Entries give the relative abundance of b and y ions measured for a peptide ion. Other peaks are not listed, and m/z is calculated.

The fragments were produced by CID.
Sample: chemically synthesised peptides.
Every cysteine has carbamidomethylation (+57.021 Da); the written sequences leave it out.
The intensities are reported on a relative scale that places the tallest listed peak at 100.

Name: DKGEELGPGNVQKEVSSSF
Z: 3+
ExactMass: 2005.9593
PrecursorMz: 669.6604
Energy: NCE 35
mz_values: [244.129,253.118,280.122,301.151,336.664,340.150,365.174,392.198,427.182,430.193,442.211,456.227,499.233,505.761,526.251,548.767,559.236,562.783,591.293,612.796,639.820,655.293,672.320,676.844,724.873,729.341,741.365,783.388,789.394,790.899,826.394,834.415,877.931,882.426,883.416,911.447,921.447,946.473,997.458,1010.515,1096.527,1124.558,1181.580,1224.585,1278.632,1335.654]
intensity_values: [1,8,1,1,1,3,1,1,7,2,1,2,4,2,3,15,3,1,1,7,7,4,1,1,4,5,9,10,3,72,3,35,44,6,3,12,100,1,3,2,2,1,1,1,1,1]
assignment: ["b2+","y2+","b5++","b3+","b6++","y3+","b7++","y7++","y4+","b4+","b9++","y8++","b10++","y9++","y5+","b11++","b5+","y10++","y11++","b12++","y12++","y6+","b6+","b13++","y14++","b7+","b14++","y7+","y15++","b15++","b8+","b16++","b17++","y17++","b9+","y8+","b18++","y18++","b10+","y9+","b11+","y10+","y11+","b12+","y12+","y13+"]

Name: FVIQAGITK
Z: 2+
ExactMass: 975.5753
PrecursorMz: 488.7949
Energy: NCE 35
mz_values: [147.113,245.155,247.144,248.160,309.184,360.228,361.245,365.727,415.261,418.266,489.303,559.324,616.345,617.362,729.429,730.446,829.514,830.477]
intensity_values: [2,1,34,9,1,7,3,21,2,8,1,4,2,23,4,100,3,4]
assignment: ["y1+","y5++","b2+","y2+","y6++","b3+","y3+","y7++","y8++","y4+","y5+","b5+","b6+","y6+","b7+","y7+","y8+","b8+"]

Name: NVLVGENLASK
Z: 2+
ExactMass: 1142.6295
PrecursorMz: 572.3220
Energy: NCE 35
mz_values: [214.119,234.145,305.182,327.203,331.179,359.690,409.224,418.266,426.271,465.766,483.293,515.301,532.309,612.335,661.352,718.373,726.378,817.441,839.462,910.499,930.525,997.531,1029.594]
intensity_values: [21,6,4,48,1,1,2,2,38,12,4,6,7,3,8,100,2,73,5,10,93,3,1]
assignment: ["b2+","y2+","y3+","b3+","y6++","y7++","y8++","y4+","b4+","y9++","b5+","y10++","y5+","b6+","y6+","y7+","b7+","y8+","b8+","b9+","y9+","b10+","y10+"]

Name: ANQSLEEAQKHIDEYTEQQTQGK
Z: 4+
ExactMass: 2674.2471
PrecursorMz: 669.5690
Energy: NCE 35
mz_values: [204.134,217.124,281.153,314.146,332.193,345.182,401.178,409.704,433.241,450.565,460.228,488.907,514.262,526.246,531.922,550.273,561.299,586.276,606.281,611.631,619.959,635.310,643.305,675.344,678.324,689.358,705.659,720.336,721.338,732.857,772.347,782.028,788.043,797.379,818.400,824.714,843.721,868.744,878.910,916.942,919.448,929.434,952.461,993.956,1057.985,1081.503,1082.511,1122.014,1138.046,1172.538,1211.554,1349.681]
intensity_values: [7,1,3,11,9,21,5,7,65,2,7,3,5,6,4,2,79,10,7,4,51,8,22,1,1,86,92,1,4,6,1,57,13,19,47,34,21,5,95,1,6,78,1,100,16,1,1,2,1,1,2,1]
assignment: ["y2+","y4++","y5++","b3+","y3+","y6++","b4+","y7++","y4+","b12+++","y8++","b13+++","b5+","y13+++","b14+++","b10++","y5+","b15+++","y10++","y15+++","b16+++","y16+++","b6+","b12++","y17+++","y6+","b18+++","y12++","y18+++","b13++","b7+","b20+++","y20+++","b14++","y7+","b21+++","b22+++","y22+++","b15++","y15++","y8+","b16++","y16++","b17++","b18++","y18++","y9+","b19++","y19++","b20++","y10+","b12+"]

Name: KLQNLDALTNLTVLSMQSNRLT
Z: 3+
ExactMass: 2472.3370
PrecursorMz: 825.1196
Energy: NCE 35
mz_values: [233.150,242.186,252.150,299.190,370.245,389.251,392.222,425.216,448.764,484.288,499.287,503.294,525.274,556.309,590.326,597.372,612.851,625.332,663.375,681.874,712.909,718.384,738.896,769.451,783.436,789.419,812.967,845.961,849.425,878.487,881.480,896.520,936.457,942.517,986.033,995.536,997.568,1043.054,1049.541,1052.557,1111.611,1116.586,1121.105,1148.609,1173.128,1177.647,1224.695,1249.657,1325.742,1362.741,1424.811,1476.784,1537.895,1577.832,1624.927,1690.916,1755.967]
intensity_values: [1,1,1,1,1,1,1,1,1,1,1,2,1,1,5,1,4,1,4,1,6,4,4,15,2,4,14,1,3,5,1,2,5,12,10,1,1,7,3,1,1,1,100,1,1,7,1,1,1,1,1,1,1,1,1,1,1]
assignment: ["y2+","b2+","y4++","b5++","b3+","y3+","b7++","y7++","b8++","b4+","b9++","y4+","y9++","b10++","y5+","b5+","b11++","y11++","b12++","y12++","b13++","y6+","y13++","b14++","b7+","y14++","b15++","y15++","y7+","b16++","y16++","b8+","y8+","b17++","b18++","y18++","b9+","b19++","y9+","y19++","b10+","y20++","b20++","y10+","y21++","b21++","b11+","y11+","b12+","y12+","b13+","y13+","b14+","y14+","b15+","y15+","b16+"]

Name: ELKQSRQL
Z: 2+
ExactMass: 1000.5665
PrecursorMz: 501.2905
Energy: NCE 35
mz_values: [243.134,252.150,260.160,316.180,371.229,371.714,380.227,416.262,435.743,436.769,503.294,586.320,631.352,742.421,759.447,870.479,872.531]
intensity_values: [9,1,4,1,26,26,89,8,33,100,3,1,98,8,17,1,1]
assignment: ["b2+","y4++","y2+","y5++","b3+","b6++","y6++","y3+","b7++","y7++","y4+","b5+","y5+","b6+","y6+","b7+","y7+"]